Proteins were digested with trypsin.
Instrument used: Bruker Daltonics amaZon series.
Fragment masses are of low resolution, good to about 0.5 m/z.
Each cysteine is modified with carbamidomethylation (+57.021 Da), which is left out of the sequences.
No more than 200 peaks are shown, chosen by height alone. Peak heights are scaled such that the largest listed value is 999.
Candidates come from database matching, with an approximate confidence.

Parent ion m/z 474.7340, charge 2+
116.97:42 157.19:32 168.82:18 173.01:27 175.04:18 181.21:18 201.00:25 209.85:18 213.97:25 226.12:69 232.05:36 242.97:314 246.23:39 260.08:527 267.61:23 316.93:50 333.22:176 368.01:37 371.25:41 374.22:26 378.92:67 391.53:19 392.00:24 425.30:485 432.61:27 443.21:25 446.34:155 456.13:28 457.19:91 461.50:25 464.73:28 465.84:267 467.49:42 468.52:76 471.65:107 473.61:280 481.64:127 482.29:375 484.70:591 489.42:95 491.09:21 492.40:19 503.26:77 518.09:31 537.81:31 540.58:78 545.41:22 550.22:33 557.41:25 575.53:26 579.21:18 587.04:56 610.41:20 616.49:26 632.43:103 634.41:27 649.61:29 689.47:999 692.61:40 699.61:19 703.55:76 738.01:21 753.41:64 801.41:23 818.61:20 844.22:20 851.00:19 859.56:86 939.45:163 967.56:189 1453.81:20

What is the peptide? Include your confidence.
  VCGGELSAR, probability 99%

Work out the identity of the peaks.
y7 at 689.47 | b2 at 260.08 | y8++ at 425.30 | prec-H2O++ at 465.84 | y3 at 333.22 | y4 at 446.34 | y6 at 632.43 | b5 at 503.26 | y6++ at 316.93 | y2 at 246.23 | y1-H2O at 157.19 | b4 at 374.22 | y5-H2O at 557.41

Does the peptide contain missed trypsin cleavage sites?
None were missed.

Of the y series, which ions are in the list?
y2, y3, y4, y6, y7 and y8.

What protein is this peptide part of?
Adenylate kinase (adk, A0A975BBR9), residues 154 to 162.

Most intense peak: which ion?
The ion y7 accounts for m/z 689.47: the last 7 residues (GGELSAR), charge 1+.